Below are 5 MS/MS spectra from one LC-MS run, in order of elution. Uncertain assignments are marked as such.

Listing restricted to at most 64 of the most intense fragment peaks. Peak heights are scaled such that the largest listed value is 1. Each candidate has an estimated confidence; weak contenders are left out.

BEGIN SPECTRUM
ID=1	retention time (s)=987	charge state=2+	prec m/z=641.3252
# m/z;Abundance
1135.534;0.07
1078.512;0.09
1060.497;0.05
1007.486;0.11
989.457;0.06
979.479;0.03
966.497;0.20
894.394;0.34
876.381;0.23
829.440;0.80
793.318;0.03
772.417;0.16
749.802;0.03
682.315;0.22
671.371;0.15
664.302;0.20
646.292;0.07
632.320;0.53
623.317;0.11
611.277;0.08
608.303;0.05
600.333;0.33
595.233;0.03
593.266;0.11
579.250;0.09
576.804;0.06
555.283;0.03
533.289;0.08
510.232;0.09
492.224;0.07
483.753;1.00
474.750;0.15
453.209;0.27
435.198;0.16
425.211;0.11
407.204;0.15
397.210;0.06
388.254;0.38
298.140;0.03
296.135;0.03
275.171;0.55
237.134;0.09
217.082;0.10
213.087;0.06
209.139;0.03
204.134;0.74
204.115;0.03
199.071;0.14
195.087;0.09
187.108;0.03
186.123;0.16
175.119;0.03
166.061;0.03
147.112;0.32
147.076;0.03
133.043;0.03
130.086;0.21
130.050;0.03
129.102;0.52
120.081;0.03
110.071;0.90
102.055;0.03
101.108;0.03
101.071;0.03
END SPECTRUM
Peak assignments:
147.112 → y1
204.134 → y2
275.171 → y3
388.254 → y4
600.333 → y6
671.371 → y7
772.417 → y8
829.440 → y9
966.497 → y10
483.753 → y10^2
533.289 → y11^2
576.804 → y12^2
217.082 → b2
453.209 → b4
510.232 → b5
611.277 → b6
682.315 → b7
894.394 → b9
1007.486 → b10
1078.512 → b11
1135.534 → b12
129.102 → y1-H2O
130.086 → y1-NH3
186.123 → y2-H2O
187.108 → y2-NH3
474.750 → y10-H2O^2
199.071 → b2-H2O
298.140 → b3-H2O
435.198 → b4-H2O
492.224 → b5-H2O
593.266 → b6-H2O
664.302 → b7-H2O
876.381 → b9-H2O
1060.497 → b11-H2O
102.055 → a1
425.211 → a4
979.479 → a10
632.320 → p-H2O^2
195.087 → HG internal
209.139 → VH-CO internal
213.087 → PD internal
237.134 → VH internal
296.135 → HGT internal
397.210 → APDI internal
101.108 → imm K
110.071 → imm H
Sequence: ESVHGTAPDIAGK
ID confidence: 99%
Next best: n/a
Mods: none
Explained intensity: 92%
Bonds covered: 11 of 12

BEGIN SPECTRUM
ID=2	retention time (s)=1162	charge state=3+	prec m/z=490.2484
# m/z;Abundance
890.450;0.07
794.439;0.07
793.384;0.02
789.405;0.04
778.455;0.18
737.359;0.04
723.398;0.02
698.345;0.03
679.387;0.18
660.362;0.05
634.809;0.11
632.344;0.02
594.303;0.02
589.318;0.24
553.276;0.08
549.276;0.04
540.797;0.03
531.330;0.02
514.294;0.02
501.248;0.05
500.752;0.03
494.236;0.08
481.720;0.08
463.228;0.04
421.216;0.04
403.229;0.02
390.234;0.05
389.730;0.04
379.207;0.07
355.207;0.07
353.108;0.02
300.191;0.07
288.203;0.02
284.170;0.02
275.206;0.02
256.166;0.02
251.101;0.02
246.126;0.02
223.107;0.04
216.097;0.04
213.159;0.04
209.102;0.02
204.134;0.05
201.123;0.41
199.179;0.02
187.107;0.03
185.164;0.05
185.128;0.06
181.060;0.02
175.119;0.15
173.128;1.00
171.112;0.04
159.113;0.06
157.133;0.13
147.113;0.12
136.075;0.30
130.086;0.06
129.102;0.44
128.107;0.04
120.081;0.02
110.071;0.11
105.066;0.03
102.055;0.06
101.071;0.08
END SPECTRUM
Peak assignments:
147.113 → y1
204.134 → y2
403.229 → y4
531.330 → y5
660.362 → y6
789.405 → y7
890.450 → y8
553.276 → y10^2
634.809 → y11^2
201.123 → b2
129.102 → y1-H2O
130.086 → y1-NH3
187.107 → y2-NH3
514.294 → y5-NH3
500.752 → y9-H2O^2
501.248 → y9-NH3^2
173.128 → a2
216.097 → SQ internal
223.107 → YS-CO internal
251.101 → YS internal
101.071 → imm Q
102.055 → imm E
136.075 → imm Y
Sequence: SIYSQTEEKAQGK
ID confidence: 99%
Next best: n/a
Mods: none
Explained intensity: 58%
Bonds covered: 9 of 12

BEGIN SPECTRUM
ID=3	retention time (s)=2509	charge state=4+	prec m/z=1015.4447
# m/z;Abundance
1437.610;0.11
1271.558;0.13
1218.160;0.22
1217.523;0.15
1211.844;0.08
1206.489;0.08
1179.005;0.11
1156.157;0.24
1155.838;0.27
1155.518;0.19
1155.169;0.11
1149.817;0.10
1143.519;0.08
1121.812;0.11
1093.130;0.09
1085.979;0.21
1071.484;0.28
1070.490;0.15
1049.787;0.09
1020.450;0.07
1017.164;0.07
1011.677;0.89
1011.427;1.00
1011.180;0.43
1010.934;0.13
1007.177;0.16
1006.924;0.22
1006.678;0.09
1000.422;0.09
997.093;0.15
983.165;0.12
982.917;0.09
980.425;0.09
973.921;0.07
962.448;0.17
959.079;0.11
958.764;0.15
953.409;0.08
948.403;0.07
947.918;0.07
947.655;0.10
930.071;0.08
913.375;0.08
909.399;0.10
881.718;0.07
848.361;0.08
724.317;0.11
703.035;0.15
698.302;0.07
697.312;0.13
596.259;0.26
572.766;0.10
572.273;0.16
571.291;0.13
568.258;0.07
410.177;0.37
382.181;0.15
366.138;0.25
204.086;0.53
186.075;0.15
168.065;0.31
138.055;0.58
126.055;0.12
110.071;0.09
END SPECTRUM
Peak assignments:
571.291 → y5
1070.490 → y11
1020.450 → y30^3
1155.169 → y34^3
410.177 → b5
596.259 → b6
697.312 → b7
913.375 → b9
1000.422 → b10
1437.610 → b28^2
958.764 → b28^3
997.093 → b29^3
1271.558 → b38^3
382.181 → a5
568.258 → a6
1010.934 → p-H2O^4
1011.180 → p-NH3^4
110.071 → imm H
1011.427 → p-NH3^4 M+1
1011.677 → p-NH3^4 M+2
Sequence: GSAGHWTSESSVSGSTGQWHSESGSFRPDSPGSGNARPNN
ID confidence: 60%
Next best: n/a

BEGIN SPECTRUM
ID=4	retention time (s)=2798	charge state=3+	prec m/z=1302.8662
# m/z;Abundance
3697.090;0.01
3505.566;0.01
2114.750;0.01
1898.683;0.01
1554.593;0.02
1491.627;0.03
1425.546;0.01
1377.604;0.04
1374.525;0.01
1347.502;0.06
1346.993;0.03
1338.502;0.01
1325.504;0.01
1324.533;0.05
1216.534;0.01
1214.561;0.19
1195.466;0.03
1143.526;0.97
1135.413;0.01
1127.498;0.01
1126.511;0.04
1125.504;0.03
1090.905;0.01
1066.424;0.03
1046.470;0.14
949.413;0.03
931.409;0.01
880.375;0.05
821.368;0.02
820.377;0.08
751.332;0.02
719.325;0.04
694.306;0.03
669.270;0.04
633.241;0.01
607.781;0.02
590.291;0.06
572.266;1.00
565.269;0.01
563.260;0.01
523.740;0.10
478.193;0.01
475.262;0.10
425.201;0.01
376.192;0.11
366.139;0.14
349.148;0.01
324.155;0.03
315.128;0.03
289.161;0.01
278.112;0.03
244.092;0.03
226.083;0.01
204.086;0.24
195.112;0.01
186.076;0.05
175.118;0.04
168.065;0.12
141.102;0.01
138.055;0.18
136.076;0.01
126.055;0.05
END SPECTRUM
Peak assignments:
175.118 → y1
289.161 → y2
376.192 → y3
475.262 → y4
590.291 → y5
719.325 → y6
820.377 → y7
949.413 → y8
1046.470 → y9
523.740 → y9^2
1143.526 → y10
572.266 → y10^2
1214.561 → y11
607.781 → y11^2
1377.604 → y12
244.092 → b3
565.269 → b6
694.306 → b7
751.332 → b8
880.375 → b9
1066.424 → b11
1195.466 → b12
1324.533 → b13
1554.593 → b15
1898.683 → b18
2114.750 → b20
1346.993 → b25^2
931.409 → y8-H2O
1125.504 → y10-H2O
1126.511 → y10-NH3
563.260 → y10-H2O^2
226.083 → b3-H2O
1135.413 → b22-NH3^2
1338.502 → b25-NH3^2
195.112 → PP internal
278.112 → NY internal
315.128 → AEN internal
324.155 → PPE internal
349.148 → NYA internal
425.201 → PPET internal
478.193 → AENY internal
669.270 → PPETED internal
136.076 → imm Y
1347.502 → b25^2 M+1
Sequence: DAGLAHEGEGEEETEN[Deamidated]NDSETAENYAPPETEDVSNR
ID confidence: 45%
Next best: DAGLAHEGEGEEETENN[Deamidated]DSETAENYAPPETEDVSNR, 45%; DAGLAHEGEGEEETENNDSETAEN[Deamidated]YAPPETEDVSNR, 5%

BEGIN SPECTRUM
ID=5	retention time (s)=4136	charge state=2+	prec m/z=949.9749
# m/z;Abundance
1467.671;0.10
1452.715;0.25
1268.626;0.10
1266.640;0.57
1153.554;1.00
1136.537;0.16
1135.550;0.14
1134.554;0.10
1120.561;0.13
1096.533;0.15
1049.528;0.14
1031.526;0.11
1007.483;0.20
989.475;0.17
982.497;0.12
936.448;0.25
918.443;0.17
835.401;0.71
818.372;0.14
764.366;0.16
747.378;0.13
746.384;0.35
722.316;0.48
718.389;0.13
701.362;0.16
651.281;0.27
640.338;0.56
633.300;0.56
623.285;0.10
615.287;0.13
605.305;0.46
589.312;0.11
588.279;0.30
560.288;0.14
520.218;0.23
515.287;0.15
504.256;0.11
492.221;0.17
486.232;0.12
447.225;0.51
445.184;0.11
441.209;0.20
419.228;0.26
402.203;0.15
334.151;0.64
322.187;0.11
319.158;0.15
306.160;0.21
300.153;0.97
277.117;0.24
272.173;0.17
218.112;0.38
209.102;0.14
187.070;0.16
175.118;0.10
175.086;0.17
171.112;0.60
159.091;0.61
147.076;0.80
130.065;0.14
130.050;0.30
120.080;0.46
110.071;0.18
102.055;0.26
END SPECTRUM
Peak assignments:
147.076 → y1
218.112 → y2
319.158 → y3
640.338 → y6
982.497 → y9
1096.533 → y10
1153.554 → y11
1266.640 → y12
1452.715 → y13
171.112 → b2
300.153 → b3
447.225 → b4
633.300 → b5
746.384 → b6
130.050 → y1-NH3
1135.550 → y11-H2O
1136.537 → y11-NH3
615.287 → b5-H2O
419.228 → a4
605.305 → a5
718.389 → a6
187.070 → GE internal
209.102 → HA internal
277.117 → EF internal
306.160 → FW-CO internal
322.187 → IHA internal
334.151 → FW internal
504.256 → FWLG internal
520.218 → GEFW internal
102.055 → imm E
110.071 → imm H
120.080 → imm F
159.091 → imm W
Sequence: LGEFWLGNDNIHALTAQ
ID confidence: 99%
Next best: n/a
Mods: none
Explained intensity: 68%
Bonds covered: 11 of 16

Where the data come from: Species of origin: Homo sapiens. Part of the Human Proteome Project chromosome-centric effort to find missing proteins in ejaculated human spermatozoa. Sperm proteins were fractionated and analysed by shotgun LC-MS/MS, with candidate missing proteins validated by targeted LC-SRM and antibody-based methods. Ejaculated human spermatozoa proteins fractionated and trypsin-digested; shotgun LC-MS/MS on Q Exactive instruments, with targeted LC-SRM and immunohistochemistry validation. Experimental condition: material: ejaculated spermatozoa. Frag. method: HCD.